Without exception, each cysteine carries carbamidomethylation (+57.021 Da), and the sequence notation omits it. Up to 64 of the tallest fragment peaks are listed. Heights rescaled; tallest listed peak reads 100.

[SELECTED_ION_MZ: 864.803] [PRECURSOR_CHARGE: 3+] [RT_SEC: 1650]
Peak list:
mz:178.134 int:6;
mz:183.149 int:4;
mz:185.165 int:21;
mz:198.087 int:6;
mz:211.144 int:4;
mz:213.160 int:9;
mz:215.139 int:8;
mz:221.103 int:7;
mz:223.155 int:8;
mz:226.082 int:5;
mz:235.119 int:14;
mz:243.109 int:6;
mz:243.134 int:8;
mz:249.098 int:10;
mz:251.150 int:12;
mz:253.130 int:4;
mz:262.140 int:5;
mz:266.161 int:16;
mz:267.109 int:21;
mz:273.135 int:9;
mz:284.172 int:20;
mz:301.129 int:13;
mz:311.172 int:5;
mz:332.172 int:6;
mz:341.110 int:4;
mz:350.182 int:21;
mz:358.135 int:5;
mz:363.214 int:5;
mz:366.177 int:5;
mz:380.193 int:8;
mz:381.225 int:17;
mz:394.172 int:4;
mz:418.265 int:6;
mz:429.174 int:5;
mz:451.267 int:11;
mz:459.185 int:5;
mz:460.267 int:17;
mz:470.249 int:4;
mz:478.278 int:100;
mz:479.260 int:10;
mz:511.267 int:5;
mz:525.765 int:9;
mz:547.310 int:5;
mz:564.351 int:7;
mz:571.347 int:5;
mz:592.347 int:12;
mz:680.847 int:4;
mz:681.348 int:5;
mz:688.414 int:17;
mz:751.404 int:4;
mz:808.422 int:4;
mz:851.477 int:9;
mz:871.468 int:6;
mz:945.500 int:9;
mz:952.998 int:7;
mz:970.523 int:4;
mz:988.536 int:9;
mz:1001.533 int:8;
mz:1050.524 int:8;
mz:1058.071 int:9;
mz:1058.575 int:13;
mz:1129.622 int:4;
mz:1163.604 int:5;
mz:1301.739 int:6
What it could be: {"LVEHLSENQIQSLIHYPIPPHK": "secure, 99%"}
Matched intensity: 79%
Bond coverage: 14 of 21
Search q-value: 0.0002
Neutral mass: 2591.387 Da
Stretches of unproven order: L1-V2, E3-H4, S6-E7, N8-Q9, S12-I14, H21-K22
Fragment annotation: y2 +HK (284.172), y3 +P (381.225), y4 +P (478.278), y6 +PI (688.414), y7 +Y (851.477), y8 +H (988.536), y11 +SLI (1301.739), b2 +LV (213.160), b4 +EH (479.260), b5 +L (592.347), b7 +SE (808.422), b9 +NQ (1050.524), b9^2+ (525.765), b10 +I (1163.604), b15^2+ (871.468), b16^2+ +Y (952.998), b17^2+ +P (1001.533), b18^2+ +I (1058.071), y2-H2O (266.161), y3-H2O (363.214), y4-H2O (460.267), b12-H2O^2+ (680.847), a2 (185.165), a4 (451.267), a5 (564.351), int PI-CO (183.149), int PI (211.144), int HL-CO (223.155), int PH (235.119), int NQ (243.109), int EH-H2O (249.098), int HL (251.150), int EH (267.109), int HY-CO (273.135), int HY (301.129), int PPH (332.172), int VEH (366.177), int EHL (380.193), int SENQ (459.185), int IHYP (511.267), b12-H2O^2+ M+1 (681.348), b18^2+ M+1 (1058.575)

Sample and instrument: The sample was obtained from Vibrio anguillarum. The digesting enzyme was trypsin. The fragmentation method was HCD, and the measurements were made on Q Exactive.